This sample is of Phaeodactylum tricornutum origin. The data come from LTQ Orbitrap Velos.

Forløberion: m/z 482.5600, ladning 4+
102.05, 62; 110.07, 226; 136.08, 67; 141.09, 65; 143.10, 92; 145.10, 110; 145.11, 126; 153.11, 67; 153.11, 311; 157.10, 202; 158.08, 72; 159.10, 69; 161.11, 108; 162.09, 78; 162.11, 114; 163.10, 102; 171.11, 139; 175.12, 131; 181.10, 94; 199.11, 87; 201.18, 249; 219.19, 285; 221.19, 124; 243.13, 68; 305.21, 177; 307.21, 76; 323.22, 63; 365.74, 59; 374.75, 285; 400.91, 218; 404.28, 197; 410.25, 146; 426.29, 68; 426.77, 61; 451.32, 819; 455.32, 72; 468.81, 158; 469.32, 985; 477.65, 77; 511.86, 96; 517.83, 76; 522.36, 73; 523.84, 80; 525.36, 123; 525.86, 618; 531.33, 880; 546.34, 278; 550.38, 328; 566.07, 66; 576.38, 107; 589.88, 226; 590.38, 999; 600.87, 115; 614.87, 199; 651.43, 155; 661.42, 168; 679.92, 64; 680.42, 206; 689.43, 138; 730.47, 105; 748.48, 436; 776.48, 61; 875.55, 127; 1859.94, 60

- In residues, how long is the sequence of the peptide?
  Its length is 9 residues.

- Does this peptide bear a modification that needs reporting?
  Yes. Modification entry: an iTRAQ 8-plex tag on the N-terminus, an iTRAQ 8-plex tag on K3 and an iTRAQ 8-plex tag on K9.

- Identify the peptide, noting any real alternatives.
  [iTRAQ8plex]-VTK[iTRAQ8plex]LEPTVK[iTRAQ8plex] 99%

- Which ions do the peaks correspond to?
  - 102.05: imm E
- 171.11: PT-CO internal
- 181.10: PT-H2O internal
- 199.11: PT internal
- 243.13: LE internal
- 305.21: tag ion
- 365.74: y4-H2O++
- 374.75: y4++
- 404.28: b1
- 451.32: y1
- 469.32: b3++
- 525.86: b4++
- 550.38: y2
- 590.38: b5++
- 651.43: y3
- 680.42: b7-H2O++
- 689.43: b7++
- 730.47: y4-H2O
- 748.48: y4
- 776.48: TK[iTRAQ8plex]LE internal